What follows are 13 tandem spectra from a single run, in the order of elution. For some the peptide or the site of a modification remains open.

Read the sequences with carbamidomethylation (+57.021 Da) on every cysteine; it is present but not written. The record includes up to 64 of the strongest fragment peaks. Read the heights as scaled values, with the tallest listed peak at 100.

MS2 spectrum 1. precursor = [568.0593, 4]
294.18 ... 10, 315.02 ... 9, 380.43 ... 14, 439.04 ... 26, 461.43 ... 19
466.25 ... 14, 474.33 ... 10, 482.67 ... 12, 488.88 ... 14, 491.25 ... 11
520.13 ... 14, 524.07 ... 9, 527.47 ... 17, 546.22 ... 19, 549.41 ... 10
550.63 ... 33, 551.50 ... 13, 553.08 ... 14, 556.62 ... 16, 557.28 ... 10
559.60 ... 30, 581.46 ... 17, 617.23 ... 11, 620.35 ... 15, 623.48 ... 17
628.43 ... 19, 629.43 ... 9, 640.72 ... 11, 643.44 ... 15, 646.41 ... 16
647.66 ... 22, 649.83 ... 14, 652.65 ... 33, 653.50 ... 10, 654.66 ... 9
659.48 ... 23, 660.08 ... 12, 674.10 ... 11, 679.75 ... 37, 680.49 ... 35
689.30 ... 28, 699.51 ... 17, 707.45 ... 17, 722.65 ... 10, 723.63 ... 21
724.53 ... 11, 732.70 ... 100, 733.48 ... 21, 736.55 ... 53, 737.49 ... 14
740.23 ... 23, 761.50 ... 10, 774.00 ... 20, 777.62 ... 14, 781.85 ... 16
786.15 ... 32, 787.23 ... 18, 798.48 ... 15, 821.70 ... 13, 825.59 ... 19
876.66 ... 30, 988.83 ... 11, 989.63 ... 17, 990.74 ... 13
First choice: PPVPTGASVCAAHLIVATGHVSK
Certainty: 0.99
Modifications: only the fixed ones
Elemental formula: C100H165N29O29S
Mass error: +1.4 ppm
Matched intensity: 43%
Bonds covered: 12 of 22
Observed mass: 2268.208 Da
Termini: one end was not made by the enzyme
Peak identities: {"294.18": "b3", "527.47": "y5", "549.41": "b6", "550.63": "y16^3", "581.46": "y11^2", "620.35": "b7", "623.48": "b13^2", "628.43": "y6", "629.43": "y6+i", "652.65": "y13^2", "679.75": "b14^2 or b21^3", "699.51": "y7", "707.45": "b8", "732.70": "y14^2", "736.55": "b15^2", "781.85": "y15^2", "786.15": "b16^2", "798.48": "y8", "821.70": "b17^2", "825.59": "y16^2", "988.83": "y20^2"}

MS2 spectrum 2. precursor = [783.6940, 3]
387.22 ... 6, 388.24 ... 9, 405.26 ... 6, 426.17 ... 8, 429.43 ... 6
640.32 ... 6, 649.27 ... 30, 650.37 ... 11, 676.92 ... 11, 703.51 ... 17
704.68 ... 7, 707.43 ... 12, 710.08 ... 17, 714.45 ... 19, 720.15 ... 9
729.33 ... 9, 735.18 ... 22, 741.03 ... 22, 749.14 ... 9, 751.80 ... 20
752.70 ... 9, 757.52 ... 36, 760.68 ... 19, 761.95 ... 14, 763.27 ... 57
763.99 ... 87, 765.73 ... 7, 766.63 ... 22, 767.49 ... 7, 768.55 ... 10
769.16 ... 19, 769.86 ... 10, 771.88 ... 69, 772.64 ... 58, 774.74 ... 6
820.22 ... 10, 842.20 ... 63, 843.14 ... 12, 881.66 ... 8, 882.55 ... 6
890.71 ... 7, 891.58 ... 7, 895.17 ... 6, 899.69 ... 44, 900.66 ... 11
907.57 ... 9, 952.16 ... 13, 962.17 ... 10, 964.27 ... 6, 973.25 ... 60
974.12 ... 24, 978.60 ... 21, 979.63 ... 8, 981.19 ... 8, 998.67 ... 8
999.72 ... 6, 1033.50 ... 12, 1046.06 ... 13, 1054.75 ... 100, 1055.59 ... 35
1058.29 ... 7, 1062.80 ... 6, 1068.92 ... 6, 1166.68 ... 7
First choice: not identified
Observed mass: 2348.060 Da

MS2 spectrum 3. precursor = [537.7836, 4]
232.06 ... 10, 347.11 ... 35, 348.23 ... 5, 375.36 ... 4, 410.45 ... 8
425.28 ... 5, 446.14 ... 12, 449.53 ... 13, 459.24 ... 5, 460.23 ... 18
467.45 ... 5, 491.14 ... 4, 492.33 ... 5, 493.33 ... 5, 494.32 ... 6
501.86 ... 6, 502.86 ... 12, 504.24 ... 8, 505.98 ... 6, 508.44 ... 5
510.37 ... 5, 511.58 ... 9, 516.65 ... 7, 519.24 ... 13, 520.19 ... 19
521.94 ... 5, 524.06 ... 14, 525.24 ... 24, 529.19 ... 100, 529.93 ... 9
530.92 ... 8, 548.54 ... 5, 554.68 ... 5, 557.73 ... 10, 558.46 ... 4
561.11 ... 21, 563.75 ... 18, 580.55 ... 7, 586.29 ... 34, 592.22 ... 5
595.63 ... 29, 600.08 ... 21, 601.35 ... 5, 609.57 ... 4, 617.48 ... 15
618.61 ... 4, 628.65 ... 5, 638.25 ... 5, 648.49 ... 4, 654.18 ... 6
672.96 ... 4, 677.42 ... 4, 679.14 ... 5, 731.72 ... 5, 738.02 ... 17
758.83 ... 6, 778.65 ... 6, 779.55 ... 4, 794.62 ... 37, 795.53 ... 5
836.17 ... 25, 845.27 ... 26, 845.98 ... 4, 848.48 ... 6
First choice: WFIQPGRHPNPSGLTLN[+0.9840]GR
Certainty: 0.90
Modifications: deamidation on N17
Elemental formula: C97H146N30O26
Mass error: +1.3 ppm
Matched intensity: 27%
Bonds covered: 7 of 18
Observed mass: 2147.105 Da
Peak identities: {"232.06": "y2", "347.11": "y3", "460.23": "y4", "511.58": "b8^2", "561.11": "y5", "563.75": "y11^2 or b15^3", "617.48": "b10^2", "738.02": "b13^2", "794.62": "b14^2", "845.27": "b15^2"}

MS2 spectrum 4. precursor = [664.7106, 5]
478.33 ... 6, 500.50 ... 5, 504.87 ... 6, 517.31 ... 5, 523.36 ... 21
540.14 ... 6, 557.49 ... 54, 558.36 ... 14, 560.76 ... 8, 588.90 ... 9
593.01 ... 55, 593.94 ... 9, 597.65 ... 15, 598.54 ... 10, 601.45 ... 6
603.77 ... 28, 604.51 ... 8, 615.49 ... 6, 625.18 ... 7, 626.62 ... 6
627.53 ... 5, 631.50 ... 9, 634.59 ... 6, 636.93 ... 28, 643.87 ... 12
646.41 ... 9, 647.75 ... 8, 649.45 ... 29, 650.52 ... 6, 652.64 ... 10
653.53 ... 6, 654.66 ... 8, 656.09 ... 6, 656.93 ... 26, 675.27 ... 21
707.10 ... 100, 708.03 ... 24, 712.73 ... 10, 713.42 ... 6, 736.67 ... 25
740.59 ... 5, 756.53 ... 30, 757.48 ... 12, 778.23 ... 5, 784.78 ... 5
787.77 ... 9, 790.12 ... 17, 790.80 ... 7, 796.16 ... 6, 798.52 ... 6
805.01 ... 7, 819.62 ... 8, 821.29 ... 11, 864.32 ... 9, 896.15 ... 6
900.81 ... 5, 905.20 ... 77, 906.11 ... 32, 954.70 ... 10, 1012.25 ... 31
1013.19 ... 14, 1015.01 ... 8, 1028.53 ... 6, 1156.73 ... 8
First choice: not identified
Observed mass: 3318.517 Da

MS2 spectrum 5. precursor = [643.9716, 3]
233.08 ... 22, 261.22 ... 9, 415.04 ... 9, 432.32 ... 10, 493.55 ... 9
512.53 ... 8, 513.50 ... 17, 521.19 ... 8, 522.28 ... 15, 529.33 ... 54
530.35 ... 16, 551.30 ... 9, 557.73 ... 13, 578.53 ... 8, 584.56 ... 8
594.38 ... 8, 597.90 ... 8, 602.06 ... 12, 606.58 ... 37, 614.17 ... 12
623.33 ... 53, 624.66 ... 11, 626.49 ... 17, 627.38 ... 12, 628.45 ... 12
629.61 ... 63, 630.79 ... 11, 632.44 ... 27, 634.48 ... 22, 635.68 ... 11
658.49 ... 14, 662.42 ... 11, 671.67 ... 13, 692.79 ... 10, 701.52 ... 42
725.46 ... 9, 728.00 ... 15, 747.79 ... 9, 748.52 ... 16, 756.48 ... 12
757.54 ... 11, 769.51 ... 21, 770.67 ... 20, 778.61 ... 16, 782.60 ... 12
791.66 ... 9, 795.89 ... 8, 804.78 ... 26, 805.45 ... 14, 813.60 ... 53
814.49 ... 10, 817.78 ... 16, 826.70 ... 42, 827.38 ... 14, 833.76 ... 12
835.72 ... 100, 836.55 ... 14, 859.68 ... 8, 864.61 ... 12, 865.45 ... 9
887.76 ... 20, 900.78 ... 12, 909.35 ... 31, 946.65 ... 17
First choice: LFNTLETAGTSVEPWAR plus a calcium ion in place of two protons (+37.947 Da), site not determined
Certainty: 0.90
Observed mass: 1928.893 Da
Peak identities: {"233.08": "a2", "261.22": "b2", "432.32": "y3", "512.53": "y4-NH3", "529.33": "y4", "530.35": "y4+i", "658.49": "y5", "701.52": "b13^2", "728.00": "y13^2", "778.61": "y14^2", "835.72": "y15^2", "909.35": "y16^2"}

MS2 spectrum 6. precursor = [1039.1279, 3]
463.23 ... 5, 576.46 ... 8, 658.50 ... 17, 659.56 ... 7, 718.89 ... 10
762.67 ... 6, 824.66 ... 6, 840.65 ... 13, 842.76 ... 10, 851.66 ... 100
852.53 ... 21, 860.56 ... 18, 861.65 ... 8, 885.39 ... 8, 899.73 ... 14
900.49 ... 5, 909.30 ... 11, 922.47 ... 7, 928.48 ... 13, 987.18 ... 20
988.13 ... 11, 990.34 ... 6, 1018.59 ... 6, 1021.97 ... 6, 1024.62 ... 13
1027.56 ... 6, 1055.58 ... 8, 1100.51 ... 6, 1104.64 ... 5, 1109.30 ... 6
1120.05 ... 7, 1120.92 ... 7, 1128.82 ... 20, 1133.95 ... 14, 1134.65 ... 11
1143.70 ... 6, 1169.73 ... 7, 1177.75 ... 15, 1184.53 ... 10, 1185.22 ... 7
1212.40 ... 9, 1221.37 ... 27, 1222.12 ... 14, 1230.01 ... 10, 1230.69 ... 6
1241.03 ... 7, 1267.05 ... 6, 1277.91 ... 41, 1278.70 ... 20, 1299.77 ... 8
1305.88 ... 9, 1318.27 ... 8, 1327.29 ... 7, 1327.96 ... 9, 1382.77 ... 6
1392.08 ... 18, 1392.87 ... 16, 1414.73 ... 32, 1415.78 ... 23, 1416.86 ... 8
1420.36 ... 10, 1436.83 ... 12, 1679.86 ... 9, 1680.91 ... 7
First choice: no confident match
Observed mass: 3114.362 Da

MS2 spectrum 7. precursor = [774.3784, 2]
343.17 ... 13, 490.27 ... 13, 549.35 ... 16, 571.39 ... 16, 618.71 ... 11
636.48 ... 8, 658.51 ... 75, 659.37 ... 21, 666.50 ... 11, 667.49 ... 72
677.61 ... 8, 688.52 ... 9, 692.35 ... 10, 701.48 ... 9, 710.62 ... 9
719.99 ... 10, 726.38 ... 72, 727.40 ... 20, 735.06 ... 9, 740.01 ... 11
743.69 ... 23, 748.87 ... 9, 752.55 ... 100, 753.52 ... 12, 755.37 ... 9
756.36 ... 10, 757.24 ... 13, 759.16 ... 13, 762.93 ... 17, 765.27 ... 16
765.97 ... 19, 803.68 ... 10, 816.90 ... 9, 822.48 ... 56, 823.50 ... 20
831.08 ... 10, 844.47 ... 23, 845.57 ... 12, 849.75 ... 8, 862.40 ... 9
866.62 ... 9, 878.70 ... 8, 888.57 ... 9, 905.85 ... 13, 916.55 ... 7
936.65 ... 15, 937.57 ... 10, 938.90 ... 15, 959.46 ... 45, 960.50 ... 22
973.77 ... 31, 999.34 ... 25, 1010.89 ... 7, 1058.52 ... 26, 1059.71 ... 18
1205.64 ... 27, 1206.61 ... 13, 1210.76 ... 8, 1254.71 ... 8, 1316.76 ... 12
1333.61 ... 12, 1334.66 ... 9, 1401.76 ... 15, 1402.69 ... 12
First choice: TIQFVDWSPTGFK + a sodium ion in place of a proton (+21.982 Da) (site open)
Certainty: 0.90
Observed mass: 1546.742 Da
Peak identities: {"343.17": "b3", "490.27": "b4", "549.35": "y5", "571.39": "b5-H2O", "636.48": "y6", "658.51": "y11-H2O^2", "667.49": "y11^2", "726.38": "b6", "727.40": "b6+i", "765.27": "precursor-H2O^2", "822.48": "y7", "823.50": "y7+i", "959.46": "y8", "960.50": "y8+i", "1058.52": "y9", "1059.71": "y9+i", "1205.64": "y10", "1206.61": "y10+i", "1254.71": "b11", "1333.61": "y11", "1334.66": "y11+i", "1401.76": "b12", "1402.69": "b12+i"}

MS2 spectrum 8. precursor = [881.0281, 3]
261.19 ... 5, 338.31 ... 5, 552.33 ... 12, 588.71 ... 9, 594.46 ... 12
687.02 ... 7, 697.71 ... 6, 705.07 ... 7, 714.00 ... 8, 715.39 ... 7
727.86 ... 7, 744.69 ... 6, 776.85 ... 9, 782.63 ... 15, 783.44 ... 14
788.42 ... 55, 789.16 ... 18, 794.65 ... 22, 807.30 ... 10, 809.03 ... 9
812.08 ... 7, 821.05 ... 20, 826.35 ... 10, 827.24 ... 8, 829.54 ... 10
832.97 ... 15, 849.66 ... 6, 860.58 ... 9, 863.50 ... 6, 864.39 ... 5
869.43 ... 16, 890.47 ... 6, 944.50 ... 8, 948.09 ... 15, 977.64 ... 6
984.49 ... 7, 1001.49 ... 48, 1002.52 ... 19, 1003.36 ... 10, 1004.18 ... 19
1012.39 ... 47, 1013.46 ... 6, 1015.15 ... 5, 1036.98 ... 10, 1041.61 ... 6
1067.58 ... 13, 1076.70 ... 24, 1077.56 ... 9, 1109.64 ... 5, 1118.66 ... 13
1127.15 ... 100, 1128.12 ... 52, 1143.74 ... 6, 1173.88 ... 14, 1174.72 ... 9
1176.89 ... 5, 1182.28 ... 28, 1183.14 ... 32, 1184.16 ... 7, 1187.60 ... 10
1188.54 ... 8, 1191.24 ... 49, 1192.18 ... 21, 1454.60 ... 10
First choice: FLQTEQDYEDYWGDNYDVYR plus a sodium ion in place of a proton (+21.982 Da), site not determined
Certainty: 0.90
Observed mass: 2640.062 Da
Peak identities: {"261.19": "b2", "338.31": "y2", "552.33": "y4", "588.71": "b9^2", "594.46": "y9^2", "715.39": "y5", "727.86": "b11^2", "809.03": "y12^2", "821.05": "b12^2", "829.54": "y6", "849.66": "b13^2", "890.47": "y13^2", "944.50": "y7", "948.09": "y14^2", "984.49": "y8-NH3", "1001.49": "y8", "1002.52": "y8+i", "1012.39": "y15^2", "1067.58": "y16-H2O^2", "1076.70": "y16^2", "1127.15": "y17^2", "1187.60": "y9", "1188.54": "y9+i", "1191.24": "y18^2", "1454.60": "b11"}

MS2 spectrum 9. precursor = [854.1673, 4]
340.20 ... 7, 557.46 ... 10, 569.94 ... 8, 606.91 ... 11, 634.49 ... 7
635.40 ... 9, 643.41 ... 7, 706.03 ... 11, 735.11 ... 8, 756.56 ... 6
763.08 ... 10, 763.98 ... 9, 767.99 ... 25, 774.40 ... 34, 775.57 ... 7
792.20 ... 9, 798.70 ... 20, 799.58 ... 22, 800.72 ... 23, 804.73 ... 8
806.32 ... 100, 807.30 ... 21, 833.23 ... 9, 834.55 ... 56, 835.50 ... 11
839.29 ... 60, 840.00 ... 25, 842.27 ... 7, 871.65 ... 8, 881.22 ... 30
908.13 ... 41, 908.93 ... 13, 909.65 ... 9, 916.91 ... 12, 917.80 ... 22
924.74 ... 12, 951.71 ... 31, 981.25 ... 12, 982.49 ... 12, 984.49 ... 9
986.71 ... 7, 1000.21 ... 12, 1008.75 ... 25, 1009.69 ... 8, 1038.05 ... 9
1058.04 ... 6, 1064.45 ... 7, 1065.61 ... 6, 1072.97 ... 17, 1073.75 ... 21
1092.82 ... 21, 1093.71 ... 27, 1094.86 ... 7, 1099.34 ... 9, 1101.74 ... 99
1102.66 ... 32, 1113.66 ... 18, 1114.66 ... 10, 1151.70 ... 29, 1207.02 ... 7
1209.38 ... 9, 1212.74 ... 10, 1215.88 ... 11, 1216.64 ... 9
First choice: IRELMMPLEVGENSFAAN[+0.9840]GQATHGNLFYFR
Certainty: 0.75
Alternative assignments: IRELMMPLEVGENSFAANGQATHGN[+0.9840]LFYFR (0.15)
Localization is not certain.
Observed mass: 3412.640 Da
Peak identities (best match): {"557.46": "b9^2", "606.91": "b10^2", "635.40": "b11^2", "643.41": "b5", "706.03": "y12^2", "767.99": "y21^3", "774.40": "b6", "775.57": "b6+i", "800.72": "b14^2", "834.55": "y15^2", "871.65": "b7", "881.22": "y24^3", "908.13": "y16^2", "909.65": "b16^2", "924.74": "y25^3", "951.71": "y17^2", "984.49": "b8", "1008.75": "y18^2", "1072.97": "y19^2", "1101.74": "y20^2", "1113.66": "b9", "1114.66": "b9+i", "1212.74": "b10", "1215.88": "y22^2"}

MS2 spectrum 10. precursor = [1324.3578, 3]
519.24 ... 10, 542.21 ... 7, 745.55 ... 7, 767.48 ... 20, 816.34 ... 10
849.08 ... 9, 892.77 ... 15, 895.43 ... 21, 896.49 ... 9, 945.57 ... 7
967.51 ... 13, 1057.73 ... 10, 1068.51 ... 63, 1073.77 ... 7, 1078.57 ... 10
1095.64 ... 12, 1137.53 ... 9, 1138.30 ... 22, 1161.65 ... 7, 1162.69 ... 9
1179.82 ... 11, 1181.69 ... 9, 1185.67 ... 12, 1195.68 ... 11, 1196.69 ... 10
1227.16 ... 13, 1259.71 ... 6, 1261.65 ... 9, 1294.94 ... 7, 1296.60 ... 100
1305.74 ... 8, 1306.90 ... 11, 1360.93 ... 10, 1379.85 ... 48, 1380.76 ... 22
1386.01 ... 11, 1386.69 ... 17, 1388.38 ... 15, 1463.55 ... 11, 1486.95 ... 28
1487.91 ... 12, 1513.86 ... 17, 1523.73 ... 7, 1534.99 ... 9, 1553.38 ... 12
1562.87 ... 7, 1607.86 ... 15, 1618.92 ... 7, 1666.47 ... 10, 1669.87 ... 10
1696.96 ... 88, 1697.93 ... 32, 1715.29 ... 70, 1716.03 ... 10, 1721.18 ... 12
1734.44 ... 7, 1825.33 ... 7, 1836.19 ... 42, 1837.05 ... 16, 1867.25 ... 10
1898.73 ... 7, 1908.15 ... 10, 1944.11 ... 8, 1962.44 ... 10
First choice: KLANDPNLTLVEAPMLDPNVQPLTAEQLQALQEEAR with an M+1 precursor
Certainty: 0.50
Alternative assignments: KLANDPNLTLVEAPMLDPN[+0.9840]VQPLTAEQLQALQEEAR (0.25); KLANDPNLTLVEAPMLDPNVQPLTAEQLQ[+0.9840]ALQEEAR (0.10); KLANDPNLTLVEAPMLDPNVQ[+0.9840]PLTAEQLQALQEEAR (0.05)
Either deamidation, or the instrument picked a heavier isotope.
Observed mass: 3970.052 Da (M+1 peak)
Peak identities (best match): {"542.21": "b5", "745.55": "y6", "816.34": "y7", "849.08": "y15^2", "967.51": "b9", "1057.73": "y9", "1068.51": "y19^2", "1073.77": "b20^2", "1137.53": "b21^2", "1161.65": "b11-H2O", "1162.69": "b11-NH3", "1179.82": "b11", "1185.67": "y10", "1296.60": "y23^2", "1379.85": "b13", "1380.76": "b13+i", "1386.01": "y12", "1486.95": "y13", "1487.91": "y13+i", "1513.86": "b28^2", "1607.86": "b15", "1666.47": "y30^2", "1669.87": "b31^2", "1696.96": "y15", "1697.93": "y15+i", "1715.29": "y31^2", "1721.18": "b16", "1836.19": "b17", "1837.05": "b17+i", "1898.73": "b35^2"}

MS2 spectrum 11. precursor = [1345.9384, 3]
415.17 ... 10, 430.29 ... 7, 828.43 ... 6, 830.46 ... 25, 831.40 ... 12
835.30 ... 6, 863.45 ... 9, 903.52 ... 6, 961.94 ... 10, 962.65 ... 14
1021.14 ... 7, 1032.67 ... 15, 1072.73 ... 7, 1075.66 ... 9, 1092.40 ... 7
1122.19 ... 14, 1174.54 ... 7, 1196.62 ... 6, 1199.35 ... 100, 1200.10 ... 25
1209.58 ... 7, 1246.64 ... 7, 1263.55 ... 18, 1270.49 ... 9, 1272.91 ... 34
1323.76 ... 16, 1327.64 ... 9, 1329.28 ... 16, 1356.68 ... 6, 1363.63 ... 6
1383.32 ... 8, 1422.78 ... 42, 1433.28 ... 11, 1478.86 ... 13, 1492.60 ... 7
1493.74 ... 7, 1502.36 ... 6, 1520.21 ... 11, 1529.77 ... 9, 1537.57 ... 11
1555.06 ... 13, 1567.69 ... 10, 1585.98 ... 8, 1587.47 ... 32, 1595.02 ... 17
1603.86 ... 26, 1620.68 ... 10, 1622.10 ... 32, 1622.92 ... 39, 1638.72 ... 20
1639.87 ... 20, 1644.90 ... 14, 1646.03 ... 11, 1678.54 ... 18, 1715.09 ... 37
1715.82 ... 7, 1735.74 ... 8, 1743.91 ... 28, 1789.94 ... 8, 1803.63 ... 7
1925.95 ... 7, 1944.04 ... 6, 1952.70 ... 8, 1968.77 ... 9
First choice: DLSSFGGQADTLADLFPDGSHDGSPSGEEIAMPSTDPWK with an M+1 precursor
Certainty: 0.85
Modifications: none
Elemental formula: C174H256N44O65S
Matched intensity: 48%
Bonds covered: 15 of 38
Observed mass: 4034.793 Da (M+1 peak)
Peak identities: {"430.29": "y3", "830.46": "y7", "831.40": "y7+i", "863.45": "b9", "1021.14": "y19^2", "1032.67": "y9", "1174.54": "b12-H2O", "1199.35": "y23^2", "1246.64": "b13-NH3", "1263.55": "b13", "1272.91": "y24^2", "1329.28": "y25^2", "1478.86": "y28^2", "1502.36": "b30^2", "1520.21": "y29-H2O^2", "1537.57": "b31^2", "1620.68": "b16-H2O", "1622.10": "y31^2", "1638.72": "b16", "1639.87": "b16+i", "1644.90": "y15", "1646.03": "y15+i", "1715.09": "y33^2", "1735.74": "b17", "1803.63": "b36^2"}

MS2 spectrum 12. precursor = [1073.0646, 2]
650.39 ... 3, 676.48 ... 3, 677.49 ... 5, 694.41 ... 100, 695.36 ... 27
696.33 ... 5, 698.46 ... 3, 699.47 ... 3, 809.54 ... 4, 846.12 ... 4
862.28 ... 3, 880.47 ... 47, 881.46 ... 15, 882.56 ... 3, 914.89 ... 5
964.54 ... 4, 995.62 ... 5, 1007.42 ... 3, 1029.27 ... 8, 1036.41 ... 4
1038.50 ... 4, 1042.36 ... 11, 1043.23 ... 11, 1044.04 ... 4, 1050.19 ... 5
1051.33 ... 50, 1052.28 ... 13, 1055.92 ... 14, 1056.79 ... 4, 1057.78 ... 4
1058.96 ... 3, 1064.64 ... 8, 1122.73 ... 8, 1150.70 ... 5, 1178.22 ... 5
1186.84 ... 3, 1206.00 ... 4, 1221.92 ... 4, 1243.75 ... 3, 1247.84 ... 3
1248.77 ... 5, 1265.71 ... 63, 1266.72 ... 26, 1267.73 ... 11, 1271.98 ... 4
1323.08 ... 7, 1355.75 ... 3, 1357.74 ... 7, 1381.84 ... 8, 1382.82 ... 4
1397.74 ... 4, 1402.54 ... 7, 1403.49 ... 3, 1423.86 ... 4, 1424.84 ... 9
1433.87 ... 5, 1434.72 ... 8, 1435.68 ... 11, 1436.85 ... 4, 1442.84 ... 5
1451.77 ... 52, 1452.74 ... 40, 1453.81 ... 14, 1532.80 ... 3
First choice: unidentified
Observed mass: 2144.115 Da

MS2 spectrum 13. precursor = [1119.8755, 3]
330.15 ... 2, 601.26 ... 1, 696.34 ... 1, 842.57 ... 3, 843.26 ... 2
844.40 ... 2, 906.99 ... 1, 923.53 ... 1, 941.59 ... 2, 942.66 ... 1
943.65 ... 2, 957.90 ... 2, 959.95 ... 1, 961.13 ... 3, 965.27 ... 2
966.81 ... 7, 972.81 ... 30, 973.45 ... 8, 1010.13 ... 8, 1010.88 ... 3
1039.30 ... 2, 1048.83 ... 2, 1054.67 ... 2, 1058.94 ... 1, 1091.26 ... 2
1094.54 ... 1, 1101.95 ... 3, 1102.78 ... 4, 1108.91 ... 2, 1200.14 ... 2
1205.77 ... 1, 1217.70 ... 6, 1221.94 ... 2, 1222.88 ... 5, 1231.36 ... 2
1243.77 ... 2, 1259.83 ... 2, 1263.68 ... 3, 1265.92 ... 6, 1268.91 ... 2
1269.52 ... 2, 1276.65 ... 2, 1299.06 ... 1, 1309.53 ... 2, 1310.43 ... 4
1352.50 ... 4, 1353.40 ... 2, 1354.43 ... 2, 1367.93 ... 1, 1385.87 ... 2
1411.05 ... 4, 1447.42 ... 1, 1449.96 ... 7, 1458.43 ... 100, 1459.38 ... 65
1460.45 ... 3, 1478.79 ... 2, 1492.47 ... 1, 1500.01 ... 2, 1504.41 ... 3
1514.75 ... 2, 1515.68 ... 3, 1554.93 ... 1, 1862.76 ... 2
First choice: ESLLPN[+0.9840]SSSPFAYVEDYMGTNLVFGSPVHAK
Certainty: 0.25
Alternative assignments: ESLLPNSSSPFAYVEDYMGTN[+0.9840]LVFGSPVHAK (0.10)
Localization is not certain.
Observed mass: 3356.605 Da
Peak identities (best match): {"842.57": "y8", "972.81": "y27^3", "973.45": "y18-H2O^2", "1010.13": "y28^3", "1054.67": "y10", "1221.94": "y22^2", "1458.43": "y27^2", "1514.75": "y28^2"}

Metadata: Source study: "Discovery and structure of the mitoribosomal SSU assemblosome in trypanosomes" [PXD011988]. Species: Trypanosoma brucei brucei TREU927. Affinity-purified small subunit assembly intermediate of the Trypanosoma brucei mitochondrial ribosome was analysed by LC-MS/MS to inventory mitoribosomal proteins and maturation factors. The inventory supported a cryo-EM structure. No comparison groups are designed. The sample: strain: TREU927; material: affinity-purified mitoribosomal small subunit assembly intermediate. The digesting enzyme was trypsin. Acquisition instrument: LTQ Orbitrap Elite. Expect fragment mass errors of up to 0.5 m/z.